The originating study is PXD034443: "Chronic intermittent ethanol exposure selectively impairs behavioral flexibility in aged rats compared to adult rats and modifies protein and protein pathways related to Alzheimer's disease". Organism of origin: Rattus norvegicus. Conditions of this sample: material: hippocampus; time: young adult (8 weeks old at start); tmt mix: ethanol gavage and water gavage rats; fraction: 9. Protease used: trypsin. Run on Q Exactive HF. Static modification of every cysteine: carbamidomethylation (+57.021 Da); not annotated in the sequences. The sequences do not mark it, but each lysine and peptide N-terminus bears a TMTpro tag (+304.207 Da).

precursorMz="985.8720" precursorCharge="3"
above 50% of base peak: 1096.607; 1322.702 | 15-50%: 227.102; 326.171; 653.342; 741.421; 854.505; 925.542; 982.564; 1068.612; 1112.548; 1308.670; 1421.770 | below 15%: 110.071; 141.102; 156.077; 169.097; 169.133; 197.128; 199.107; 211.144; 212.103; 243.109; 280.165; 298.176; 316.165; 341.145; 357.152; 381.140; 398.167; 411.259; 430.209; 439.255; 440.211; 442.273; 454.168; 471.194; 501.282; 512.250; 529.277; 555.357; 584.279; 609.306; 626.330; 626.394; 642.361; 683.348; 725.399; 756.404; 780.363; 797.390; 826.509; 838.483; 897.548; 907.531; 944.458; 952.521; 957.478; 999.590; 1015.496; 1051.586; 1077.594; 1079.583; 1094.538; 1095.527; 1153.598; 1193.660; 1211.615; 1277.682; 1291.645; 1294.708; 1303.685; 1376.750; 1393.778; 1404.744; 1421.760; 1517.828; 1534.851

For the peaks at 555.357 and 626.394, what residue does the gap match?
The gap comes to 71.037. The residue that fits is alanine (A), residue mass 71.037.

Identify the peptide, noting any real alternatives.
HIADLAGNPEVILPVPAFNVINGGSH
ID confidence: high
Other possibilities: none

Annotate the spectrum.
110.071 is Imm-H, 141.102 is int. PA-CO, 156.077 is y1, 169.097 is int. PA, 169.133 is int. PV-CO, 197.128 is int. PV, 199.107 is int. PE-CO, 211.144 is int. LP, 212.103 is int. NP, 227.102 is int. PE, 243.109 is y2, 316.165 is int. PAF, 326.171 is int. PEV, 341.145 is int. NPE, 357.152 is y4, 398.167 is int. GNPE, 430.209 is int. PAFN, 439.255 is int. PEVI, 440.211 is int. NPEV, 442.273 is b1, 454.168 is y5-NH3, 471.194 is y5, 529.277 is int. PAFNV, 555.357 is b2, 584.279 is y6, 626.330 is int. PVPAFN, 626.394 is b3, 642.361 is int. PAFNVI, 653.342 is b10-NH3++, 683.348 is y7, 741.421 is b4, 780.363 is y8-NH3, 797.390 is y8, 826.509 is a5, 854.505 is b5, 897.548 is a6, 907.531 is b6-H2O, 925.542 is b6, 944.458 is y9, 982.564 is b7, 1015.496 is y10, 1068.612 is a8, 1079.583 is b8-NH3, 1094.538 is y11-H2O, 1095.527 is y11-NH3, 1096.607 is b8, 1112.548 is y11, 1193.660 is b9, 1211.615 is y12, 1291.645 is y13-NH3, 1294.708 is a10, 1308.670 is y13, 1322.702 is b10, 1393.778 is a11, 1404.744 is b11-NH3, 1421.760 is y14, 1421.770 is b11, 1517.828 is b12-NH3, 1534.851 is b12

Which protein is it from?
Alpha-enolase (Eno1, P04764), residues 133 to 158 (shared; other genes: 4).

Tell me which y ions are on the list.
y1, y2, y4, y5, y6, y7, y8, y9, y10, y11, y12, y13 and y14.

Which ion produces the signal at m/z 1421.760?
The peak at m/z 1421.760 is assigned to y14, which represents the last 14 residues (LPVPAFNVINGGSH), charge 1+.

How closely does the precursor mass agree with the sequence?
The m/z should be 985.8719 in theory, so the error is +0.1 ppm.